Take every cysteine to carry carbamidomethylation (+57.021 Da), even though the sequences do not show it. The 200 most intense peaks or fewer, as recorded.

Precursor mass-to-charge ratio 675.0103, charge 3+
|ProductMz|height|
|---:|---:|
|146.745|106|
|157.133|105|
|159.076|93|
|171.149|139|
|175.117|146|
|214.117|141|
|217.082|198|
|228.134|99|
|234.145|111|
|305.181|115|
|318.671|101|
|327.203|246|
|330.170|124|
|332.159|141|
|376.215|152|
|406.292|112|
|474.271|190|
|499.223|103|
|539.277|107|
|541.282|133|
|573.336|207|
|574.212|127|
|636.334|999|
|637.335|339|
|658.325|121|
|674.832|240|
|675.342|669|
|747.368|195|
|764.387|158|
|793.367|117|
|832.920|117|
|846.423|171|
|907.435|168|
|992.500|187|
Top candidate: VVQFVTNNEDLQPYAASK
Conf.: almost certain
Modified residues: none
Mass error: +1.6 ppm
Explained intensity: 55%
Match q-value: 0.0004
Neutral mass: 2022.009 Da
Order not shown by the fragments: V1-Q3, T6-E9, D10-L11, S17-K18
Annotated peaks: internal-AS 159.076 | a2 171.149 | internal-VQ 228.134 | y2 234.145 | y3 305.181 | y6 2+ 318.671 | b3 327.203 | internal-PYA 332.159 | y4 376.215 | b4 474.271 | y5 539.277 | b5 573.336 | y6 636.334 | y6 M+1 637.335 | y7-NH3 747.368 | y7 764.387 | y9 992.500

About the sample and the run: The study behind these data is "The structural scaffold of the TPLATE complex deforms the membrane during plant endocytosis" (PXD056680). The sample derives from Arabidopsis thaliana. Proteins were cut into peptides with trypsin.